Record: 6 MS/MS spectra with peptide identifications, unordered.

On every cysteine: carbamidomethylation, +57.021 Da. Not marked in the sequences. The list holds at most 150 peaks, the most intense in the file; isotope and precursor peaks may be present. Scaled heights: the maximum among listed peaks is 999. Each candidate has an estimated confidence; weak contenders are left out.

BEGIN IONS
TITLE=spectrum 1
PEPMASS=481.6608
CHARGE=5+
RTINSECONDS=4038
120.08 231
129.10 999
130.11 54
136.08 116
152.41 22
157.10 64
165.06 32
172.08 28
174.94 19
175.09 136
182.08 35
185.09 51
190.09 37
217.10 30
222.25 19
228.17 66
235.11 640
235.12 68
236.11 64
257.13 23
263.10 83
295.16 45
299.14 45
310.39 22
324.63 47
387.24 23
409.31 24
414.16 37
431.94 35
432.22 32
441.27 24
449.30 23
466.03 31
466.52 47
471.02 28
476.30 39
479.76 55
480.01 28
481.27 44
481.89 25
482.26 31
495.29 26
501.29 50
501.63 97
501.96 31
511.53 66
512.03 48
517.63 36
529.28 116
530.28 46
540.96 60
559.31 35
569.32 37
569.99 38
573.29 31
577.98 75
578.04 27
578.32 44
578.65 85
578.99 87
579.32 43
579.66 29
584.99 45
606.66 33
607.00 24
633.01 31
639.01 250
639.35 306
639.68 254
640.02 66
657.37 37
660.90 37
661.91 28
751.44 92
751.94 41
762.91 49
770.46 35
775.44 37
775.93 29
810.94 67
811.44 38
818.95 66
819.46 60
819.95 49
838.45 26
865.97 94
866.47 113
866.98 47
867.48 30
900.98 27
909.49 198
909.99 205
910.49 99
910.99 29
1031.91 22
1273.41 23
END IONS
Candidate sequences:
  DFVKPSGGN(+0.98)NRGLYKLKPHLY - probable, 85%
  DFVKPSGGNN(+0.98)RGLYKLKPHLY - outside chance, 10%
Positional isomers that this scan does not fully resolve.
Residues the ladder does not order: D1-F2, V3-K4, G7-N9, N10-K15
Ion assignments, assuming the first: a2 = 235.11 | y17+++ 13C = 639.35 | y17+++ 13C2 = 639.68 | y17+++ = 639.01 | Imm-F = 120.08 | y16++ 13C = 909.99 | y16++ = 909.49 | Imm-Y = 136.08 | y4 = 529.28 | y15++ 13C = 866.47 | y16++ 13C2 = 910.49 | y15++ = 865.97 | y12++ = 751.44 | b2 = 263.10 | y17+++ 13C3 = 640.02 | a2 13C = 236.11 | y12+++ = 501.29 | y15++ 13C2 = 866.98 | y4 13C = 530.28 | y2 = 295.16 | y12++ 13C = 751.94 | int. LKPH = 476.30 | y5 = 657.37 | int. PSGGN(+0.98) = 414.16 | y1 = 182.08 | y6 = 770.46 | y16+++ = 606.66 | y3 = 432.22 | y15++ 13C3 = 867.48 | y16++ 13C3 = 910.99 | y16-NH3++ = 900.98 | y7-NH3++ = 441.27

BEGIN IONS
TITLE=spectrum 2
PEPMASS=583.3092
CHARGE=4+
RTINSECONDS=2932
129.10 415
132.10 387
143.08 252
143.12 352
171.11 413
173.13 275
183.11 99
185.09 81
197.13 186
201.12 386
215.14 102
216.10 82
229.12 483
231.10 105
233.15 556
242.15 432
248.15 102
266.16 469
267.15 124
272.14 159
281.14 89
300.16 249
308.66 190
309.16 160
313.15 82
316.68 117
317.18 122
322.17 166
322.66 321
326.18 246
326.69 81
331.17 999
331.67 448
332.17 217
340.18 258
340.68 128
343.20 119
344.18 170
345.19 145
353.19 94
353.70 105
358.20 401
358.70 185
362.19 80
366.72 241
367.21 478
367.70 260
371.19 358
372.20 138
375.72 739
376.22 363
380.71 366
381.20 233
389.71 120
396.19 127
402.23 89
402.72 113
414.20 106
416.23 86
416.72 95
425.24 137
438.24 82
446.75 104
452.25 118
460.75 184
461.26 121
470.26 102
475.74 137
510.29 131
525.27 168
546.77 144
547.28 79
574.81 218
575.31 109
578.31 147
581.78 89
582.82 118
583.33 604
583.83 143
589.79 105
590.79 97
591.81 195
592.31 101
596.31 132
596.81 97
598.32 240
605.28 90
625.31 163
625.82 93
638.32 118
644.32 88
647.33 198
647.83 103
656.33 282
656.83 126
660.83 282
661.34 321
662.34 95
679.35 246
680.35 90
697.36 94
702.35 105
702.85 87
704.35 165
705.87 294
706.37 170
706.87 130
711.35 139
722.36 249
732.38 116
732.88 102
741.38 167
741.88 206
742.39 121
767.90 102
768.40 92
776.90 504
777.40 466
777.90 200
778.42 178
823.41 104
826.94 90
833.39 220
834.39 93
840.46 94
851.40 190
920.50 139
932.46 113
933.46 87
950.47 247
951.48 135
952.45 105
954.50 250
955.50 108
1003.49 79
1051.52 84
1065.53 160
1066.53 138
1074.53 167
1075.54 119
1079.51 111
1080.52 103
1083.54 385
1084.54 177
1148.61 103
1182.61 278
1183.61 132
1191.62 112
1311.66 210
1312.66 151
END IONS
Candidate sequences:
  HKPTNTVAAVEVENNKHVETL - secure, 99%
Residues the ladder does not order: H1-K2, P3-N5, N15-K16, H17-V18
Ion assignments: b6-H2O++ = 331.17 | y2 = 233.15 | y14++ = 776.90 | int. VE = 229.12 | b2 = 266.16 | precursor+++ = 777.40 | b6-NH3++ = 331.67 | int. VAA = 242.15 | int. VA = 171.11 | y1 = 132.10 | int. TV = 201.12 | y9 = 1083.54 | b7-H2O++ = 380.71 | int. AAVE = 371.19 | int. VA-CO = 143.12 | b6-H2O = 661.34 | y12++ = 705.87 | y11++ = 656.33 | y10 = 1182.61 | int. TV-CO = 173.13 | b6++ = 340.18 | int. AA = 143.08 | y8 = 954.50 | int. AVE = 300.16 | b6 = 679.35 | y5 = 598.32 | b7-NH3++ = 381.20 | b11++ = 574.81 | b6-NH3++ 13C = 332.17 | y11 = 1311.66 | y13++ 13C = 741.88 | y11-H2O++ = 647.33 | y10++ = 591.81 | b9++ = 460.75 | b7 = 778.42 | y9 13C = 1084.54 | y3-H2O = 344.18 | y12++ 13C = 706.37 | y13++ = 741.38 | y9-H2O = 1065.53 | y11 13C = 1312.66 | b5 = 578.31 | b9 = 920.50 | int. AAVE 13C = 372.20 | y9-H2O 13C = 1066.53 | b8++ = 425.24 | y10 13C = 1183.61 | b10++ = 510.29 | y12++ 13C2 = 706.87 | b6++ 13C = 340.68 | y11++ 13C = 656.83 | y13++ 13C2 = 742.39 | b9++ 13C = 461.26 | b7++ = 389.71 | int. TVAA = 343.20 | y13-H2O++ = 732.38 | b11++ 13C = 575.31 | y8 13C = 955.50 | int. PTNT = 414.20 | int. ET = 231.10 | y11-H2O++ 13C = 647.83 | b11 = 1148.61 | y14-H2O++ = 767.90 | y13-H2O++ 13C = 732.88 | b2-H2O = 248.15 | y2-H2O = 215.14 | y10++ 13C = 592.31 | int. TV-H2O = 183.11 | b8-NH3++ = 416.72 | b6-H2O 13C = 662.34 | y7 = 840.46 | y14-H2O++ 13C = 768.40 | b6 13C = 680.35 | b5-NH3++ = 281.14 | b8-H2O++ = 416.23 | int. TN = 216.10 | int. PTN = 313.15 | y3 = 362.19

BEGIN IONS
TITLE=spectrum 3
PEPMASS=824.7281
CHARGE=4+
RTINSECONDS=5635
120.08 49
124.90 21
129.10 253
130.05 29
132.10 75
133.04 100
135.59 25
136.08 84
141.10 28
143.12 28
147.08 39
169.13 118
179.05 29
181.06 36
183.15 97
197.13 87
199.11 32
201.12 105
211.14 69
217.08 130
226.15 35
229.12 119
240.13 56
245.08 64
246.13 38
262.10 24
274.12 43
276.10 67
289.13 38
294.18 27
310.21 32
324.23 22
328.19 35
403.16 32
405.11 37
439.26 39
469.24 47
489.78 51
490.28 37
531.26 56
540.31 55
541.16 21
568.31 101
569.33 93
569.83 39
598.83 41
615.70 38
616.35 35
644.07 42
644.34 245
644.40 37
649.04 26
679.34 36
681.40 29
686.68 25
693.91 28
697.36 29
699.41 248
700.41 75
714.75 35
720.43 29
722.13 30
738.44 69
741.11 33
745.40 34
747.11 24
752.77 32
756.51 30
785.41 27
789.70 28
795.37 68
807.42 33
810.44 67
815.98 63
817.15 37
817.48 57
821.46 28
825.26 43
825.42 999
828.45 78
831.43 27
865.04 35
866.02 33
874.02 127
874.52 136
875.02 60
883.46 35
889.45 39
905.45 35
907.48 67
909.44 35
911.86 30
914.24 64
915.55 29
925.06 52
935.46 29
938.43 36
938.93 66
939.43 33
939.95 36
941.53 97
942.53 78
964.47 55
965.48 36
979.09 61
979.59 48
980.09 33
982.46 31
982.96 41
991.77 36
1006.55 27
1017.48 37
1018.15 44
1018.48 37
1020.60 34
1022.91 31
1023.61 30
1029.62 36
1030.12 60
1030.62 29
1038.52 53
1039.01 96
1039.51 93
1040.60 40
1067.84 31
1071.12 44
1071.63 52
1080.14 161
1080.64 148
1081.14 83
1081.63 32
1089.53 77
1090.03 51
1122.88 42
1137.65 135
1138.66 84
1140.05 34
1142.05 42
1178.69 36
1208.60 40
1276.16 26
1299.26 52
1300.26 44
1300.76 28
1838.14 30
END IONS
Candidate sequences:
  DIVEKPKKEEPVKLLPITTPVLEPKENVL - probable, 90%
Residues the ladder does not order: D1-I2, E4-E10, P11-L15, P16-I17, P24-V28
Ion assignments: y6 = 699.41 | b19++ = 1080.14 | b19++ 13C = 1080.64 | b15++ 13C = 874.52 | y10 = 1137.65 | b15++ = 874.02 | b2 = 229.12 | a2 = 201.12 | b5-NH3 = 568.31 | y8 = 941.53 | y10++ = 569.33 | y10 13C = 1138.66 | b19++ 13C2 = 1081.14 | y8 13C = 942.53 | y7 = 828.45 | y6 13C = 700.41 | y1 = 132.10 | y7-H2O = 810.44 | b17++ = 979.09 | b18++ 13C = 1030.12 | b15++ 13C2 = 875.02 | b23++ = 1299.26 | b19-H2O++ 13C = 1071.63 | b17++ 13C = 979.59 | int. PKEN = 469.24 | b19-H2O++ = 1071.12 | b10++ = 598.83 | y9 = 1040.60 | y10++ 13C = 569.83 | int. PVLE = 439.26 | b18++ = 1029.62 | b3 = 328.19 | b18-H2O++ = 1020.60 | b17++ 13C2 = 980.09 | b20+++ = 752.77 | int. PVL = 310.21 | b19++ 13C3 = 1081.63 | y6-H2O = 681.40 | b19+++ = 720.43 | b18++ 13C2 = 1030.62 | int. LLP = 324.23

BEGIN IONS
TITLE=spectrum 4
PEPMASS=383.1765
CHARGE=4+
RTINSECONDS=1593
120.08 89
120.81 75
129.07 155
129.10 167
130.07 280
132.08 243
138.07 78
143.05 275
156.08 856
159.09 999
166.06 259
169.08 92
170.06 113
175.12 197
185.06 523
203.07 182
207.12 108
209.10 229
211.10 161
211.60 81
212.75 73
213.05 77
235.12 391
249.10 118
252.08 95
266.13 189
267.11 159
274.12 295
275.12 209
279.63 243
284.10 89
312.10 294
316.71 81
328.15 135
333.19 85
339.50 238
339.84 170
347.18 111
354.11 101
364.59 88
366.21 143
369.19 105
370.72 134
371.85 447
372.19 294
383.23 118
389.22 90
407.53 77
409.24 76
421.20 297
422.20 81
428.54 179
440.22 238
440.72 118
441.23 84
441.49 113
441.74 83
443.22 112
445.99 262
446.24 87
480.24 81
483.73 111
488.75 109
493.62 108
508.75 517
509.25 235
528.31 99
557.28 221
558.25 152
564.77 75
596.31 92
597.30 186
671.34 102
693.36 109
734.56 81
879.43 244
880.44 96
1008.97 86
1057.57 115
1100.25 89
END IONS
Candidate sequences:
  DDWPHAHLHHQH - secure, 99%
Residues the ladder does not order: D1-W3, A6-H7, H10-Q11
Ion assignments: Imm-W = 159.09 | y1 = 156.08 | y8++ = 508.75 | y9+++ = 371.85 | y3 = 421.20 | y9+++ 13C = 372.19 | y7 = 879.43 | y4++ = 279.63 | y7++ = 440.22 | y8+++ = 339.50 | y8++ 13C = 509.25 | y9++ = 557.28 | y2-H2O = 266.13 | a2 = 203.07 | y8+++ 13C = 339.84 | y3++ = 211.10 | y2-NH3 = 267.11 | y4 = 558.25 | y7++ 13C = 440.72 | int. PHAH = 443.22 | int. PHAHLH = 693.36 | y5 = 671.34 | y7 13C = 880.44 | y3 13C = 422.20 | y3++ 13C = 211.60 | y1-H2O = 138.07 | b2-H2O = 213.05

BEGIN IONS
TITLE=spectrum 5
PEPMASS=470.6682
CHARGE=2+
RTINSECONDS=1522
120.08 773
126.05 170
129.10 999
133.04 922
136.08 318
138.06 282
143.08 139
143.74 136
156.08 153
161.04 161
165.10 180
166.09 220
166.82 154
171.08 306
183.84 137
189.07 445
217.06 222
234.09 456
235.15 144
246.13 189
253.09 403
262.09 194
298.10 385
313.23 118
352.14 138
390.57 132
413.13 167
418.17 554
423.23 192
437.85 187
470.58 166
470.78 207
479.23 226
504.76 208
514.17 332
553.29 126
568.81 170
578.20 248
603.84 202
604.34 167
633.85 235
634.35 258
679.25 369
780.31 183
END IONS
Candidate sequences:
  CTTCHDF - secure, 99%
Residues the ladder does not order: H5-D6
Ion assignments: a1 = 133.04 | Imm-F = 120.08 | y3 = 418.17 | a2 = 234.09 | y5 = 679.25 | int. TCHD = 514.17 | y4 = 578.20 | y1 = 166.09 | b2 = 262.09 | y6 = 780.31 | int. CHD = 413.13

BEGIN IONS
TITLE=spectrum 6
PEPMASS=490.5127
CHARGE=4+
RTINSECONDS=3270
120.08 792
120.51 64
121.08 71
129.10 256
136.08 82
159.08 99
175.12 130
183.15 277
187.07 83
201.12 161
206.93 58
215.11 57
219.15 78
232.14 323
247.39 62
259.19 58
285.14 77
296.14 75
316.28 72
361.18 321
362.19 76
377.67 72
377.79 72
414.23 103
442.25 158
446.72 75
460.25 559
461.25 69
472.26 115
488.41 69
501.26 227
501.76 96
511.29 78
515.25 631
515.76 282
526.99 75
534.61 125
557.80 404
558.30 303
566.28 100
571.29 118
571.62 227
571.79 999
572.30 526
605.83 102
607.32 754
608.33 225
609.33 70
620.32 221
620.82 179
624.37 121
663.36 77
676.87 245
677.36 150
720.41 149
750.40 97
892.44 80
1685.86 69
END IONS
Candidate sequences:
  GEQHANVRHIPIFVEGR - secure, 99%
Residues the ladder does not order: G1-E2, Q3-R8
Ion assignments: b10++ = 571.79 | Imm-F = 120.08 | y5 = 607.32 | b9++ = 515.25 | y4 = 460.25 | b10++ 13C = 572.30 | y2 = 232.14 | y3 = 361.18 | b9++ 13C = 515.76 | b12++ = 676.87 | y5 13C = 608.33 | b11++ = 620.32 | b11++ 13C = 620.82 | y4-H2O = 442.25 | b12++ 13C = 677.36 | y6 = 720.41 | y1 = 175.12 | a2 = 159.08 | b13++ = 750.40 | b2 = 187.07 | b8 = 892.44 | y3 13C = 362.19 | b8++ = 446.72 | Imm-F 13C = 121.08 | y5 13C2 = 609.33 | y4 13C = 461.25 | y2-NH3 = 215.11

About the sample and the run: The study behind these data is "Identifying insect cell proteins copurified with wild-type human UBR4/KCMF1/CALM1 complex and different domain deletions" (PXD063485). The biological source of the sample is Trichoplusia ni. Conditions of this sample: strain: High Five cells; material: purified recombinant human UBR4/KCMF1/CALM1 complex with copurified insect proteins; extract: HisTrap affinity and size-exclusion purification. The peptides come from proteins digested with Asp-N. Note that the data were acquired on Orbitrap Exploris 480 with HCD fragmentation.